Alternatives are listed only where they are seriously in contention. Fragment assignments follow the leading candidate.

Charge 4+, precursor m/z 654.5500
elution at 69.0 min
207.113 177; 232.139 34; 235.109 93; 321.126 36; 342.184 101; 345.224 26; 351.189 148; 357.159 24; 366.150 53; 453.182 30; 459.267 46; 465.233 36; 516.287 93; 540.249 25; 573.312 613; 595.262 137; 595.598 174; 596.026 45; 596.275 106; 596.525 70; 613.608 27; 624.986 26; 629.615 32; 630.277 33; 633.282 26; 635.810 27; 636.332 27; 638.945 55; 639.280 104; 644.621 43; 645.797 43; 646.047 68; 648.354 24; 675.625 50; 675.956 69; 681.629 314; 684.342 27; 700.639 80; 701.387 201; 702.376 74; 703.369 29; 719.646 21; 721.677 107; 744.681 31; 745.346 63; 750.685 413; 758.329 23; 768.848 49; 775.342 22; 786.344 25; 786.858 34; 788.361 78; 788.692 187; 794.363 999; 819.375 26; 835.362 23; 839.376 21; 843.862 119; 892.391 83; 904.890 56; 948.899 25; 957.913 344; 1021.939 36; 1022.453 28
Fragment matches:
232.139  y2
345.224  y3
459.267  y4
516.287  y5
573.312  y6
351.189  y7(2+)
465.233  y9(2+)
768.848  y14(2+)
819.375  y15(2+)
721.677  y20(3+)
750.685  y21(3+)
794.363  y22(3+)
596.026  y22(4+)
235.109  b2
366.150  b3
453.182  b4
540.249  b10(2+)
843.862  b15(2+)
892.391  b16(2+)
595.262  b16(3+)
957.913  b17(2+)
638.945  b17(3+)
1021.939  b18(2+)
681.629  b18(3+)
700.639  b19(3+)
719.646  b20(3+)
684.342  y7-NH3
745.346  b7-H2O
835.362  b15-NH3(2+)
948.899  b17-H2O(2+)
207.113  a2
357.159  int. PMQ
595.598  b16(3+) iso1
596.275  y22(4+) iso1
596.525  y22(4+) iso2
639.280  b17(3+) iso1
Likeliest peptide: SFMSGRPSQTPEHDEPMQGGNLGR
Reliability: 0.99
Modified residues: none | Elemental formula: C107H167N35O38S2 | Matched intensity: 77% | Precursor neutral mass: 2614.171 Da | Order taken from the database: S1-F2, G5-Q9, P11-E15, G23-R24

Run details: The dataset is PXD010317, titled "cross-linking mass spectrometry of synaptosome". Organism of origin: Mus musculus. Recorded for this sample: run type: fraction series; strain: C57BL/6; material: cerebellum; extract: synaptosome fraction; treatment: DSSO cross-linking; fraction: SCX fraction 18. The peptides come from proteins digested with trypsin. Instrument = LTQ Orbitrap Elite; fragmentation = CID.